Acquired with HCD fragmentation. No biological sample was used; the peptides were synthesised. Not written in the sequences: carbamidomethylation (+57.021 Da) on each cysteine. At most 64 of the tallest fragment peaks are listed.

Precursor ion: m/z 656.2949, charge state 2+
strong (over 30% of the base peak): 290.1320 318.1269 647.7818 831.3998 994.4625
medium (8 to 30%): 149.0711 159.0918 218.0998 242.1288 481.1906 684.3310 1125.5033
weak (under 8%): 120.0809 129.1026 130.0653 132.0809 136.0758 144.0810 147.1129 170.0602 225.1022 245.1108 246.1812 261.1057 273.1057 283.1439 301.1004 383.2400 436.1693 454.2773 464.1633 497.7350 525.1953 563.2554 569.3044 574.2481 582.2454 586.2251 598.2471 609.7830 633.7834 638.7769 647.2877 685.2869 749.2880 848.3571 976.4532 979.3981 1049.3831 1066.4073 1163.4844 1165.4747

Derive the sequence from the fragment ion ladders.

In neutral form, the 2+ precursor at m/z 656.2949 has a mass of 1310.575 Da.

y series, C-terminal end first, starting from the mass of water plus a proton (19.018):
y1 147.1129: +128.0951 = K
y2 246.1812: +99.0683 = V
y3 383.2400: +137.0588 = H
y4 454.2773: +71.0373 = A
y5 569.3044: +115.0271 = D
y6 684.3310: +115.0266 = D
y7 831.3998: +147.0688 = F
y8 994.4625: +163.0627 = Y
y9 1125.5033: +131.0408 = M
Last y ion to whole peptide (MH+): 186.08 = W

b ions, from the N-terminus, starting at a proton (1.007):
b2 318.1269: +317.1196 = a gap that could be M + W
b3 481.1906: +163.0637 = Y
b? 1066.4073: +585.2167 = residues not identified by this step
b? 1165.4747: +99.0674 = V
Step from the final b ion to the whole peptide (MH+ - H2O): 128.10 = K

With a calculated mass of 1310.575 Da, WMYFDDAHVK is the matched peptide.

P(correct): 0.99
Peak labels:
147.1129: y1
246.1812: y2
383.2400: y3
454.2773: y4
569.3044: y5
684.3310: y6
831.3998: y7
994.4625: y8
497.7350: y8++
1125.5033: y9
563.2554: y9++
318.1269: b2
481.1906: b3
1066.4073: b8
1165.4747: b9
129.1026: y1-H2O
976.4532: y8-H2O
290.1320: a2
647.2877: precursor-H2O++
647.7818: precursor-NH3++
120.0809: immonium F
136.0758: immonium Y
159.0918: immonium W